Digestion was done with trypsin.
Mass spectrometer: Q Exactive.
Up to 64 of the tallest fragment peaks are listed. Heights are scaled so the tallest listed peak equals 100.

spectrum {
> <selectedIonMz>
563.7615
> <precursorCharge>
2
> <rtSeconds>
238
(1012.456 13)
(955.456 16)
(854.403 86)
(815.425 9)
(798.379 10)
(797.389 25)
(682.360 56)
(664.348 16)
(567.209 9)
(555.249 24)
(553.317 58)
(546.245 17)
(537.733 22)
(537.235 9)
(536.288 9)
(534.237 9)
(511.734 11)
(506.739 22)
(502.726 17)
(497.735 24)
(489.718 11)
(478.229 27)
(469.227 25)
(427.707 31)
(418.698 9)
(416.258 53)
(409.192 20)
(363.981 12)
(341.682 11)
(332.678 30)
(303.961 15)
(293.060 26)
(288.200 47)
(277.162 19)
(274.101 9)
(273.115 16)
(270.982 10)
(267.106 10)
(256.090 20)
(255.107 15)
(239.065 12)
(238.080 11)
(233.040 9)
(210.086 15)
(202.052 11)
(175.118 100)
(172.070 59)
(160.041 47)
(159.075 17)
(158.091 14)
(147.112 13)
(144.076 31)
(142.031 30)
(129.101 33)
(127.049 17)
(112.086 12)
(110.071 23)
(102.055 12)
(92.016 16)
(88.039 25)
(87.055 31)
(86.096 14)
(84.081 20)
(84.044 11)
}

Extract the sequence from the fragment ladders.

The 2+ precursor at m/z 563.7615 corresponds to a neutral mass of 1125.508 Da.

The y series is read from the C-terminus and starts from water plus a proton (19.018):
y1 175.118: +156.100 = R
y2 288.200: +113.082 = L/I
y3 416.258: +128.058 = Q
y4 553.317: +137.059 = H
y5 682.360: +129.043 = E
y6 797.389: +115.029 = D
y7 854.403: +57.014 = G
y8 955.456: +101.053 = T
Last y ion to whole peptide (MH+): 171.06 = a gap that may be G + N (this step gives no order)

Series: b; read from: N-terminus; start: a proton (1.007):
b2 172.070: +171.063 = a gap that may be G + N (this step gives no order)
b3 273.115: +101.045 = T

These singly charged ions give only part of the sequence: [171.063]TGDEHQLR. L stands for leucine or isoleucine, which have the same mass.

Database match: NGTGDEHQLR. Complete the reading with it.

NG weighs 171.064, for the gap of 171.063.
Whole peptide: calculated 1125.516 Da, measured 1125.508.

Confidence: almost certain, 99%
Peak identities:
  84.04 imm. E-18
  86.10 imm. L/I
  87.06 a1
  88.04 imm. D
  102.06 imm. E
  110.07 imm. H
  112.09 imm. R-17
  144.08 a2
  158.09 y1-17
  159.08 internal GT
  172.07 b2
  175.12 y1
  255.11 b3-18
  256.09 b3-17
  267.11 internal EH
  273.12 b3
  274.10 internal TGD
  288.20 y2
  332.68 y5-18^2
  341.68 y5^2
  416.26 y3
  418.70 y7-18^2
  427.71 y7^2
  469.23 y8-18^2
  478.23 y8^2
  497.74 y9-18^2
  506.74 y9^2
  536.29 y4-17
  553.32 y4
  555.25 precursor-17^2
  664.35 y5-18
  682.36 y5
  797.39 y6
  854.40 y7
  955.46 y8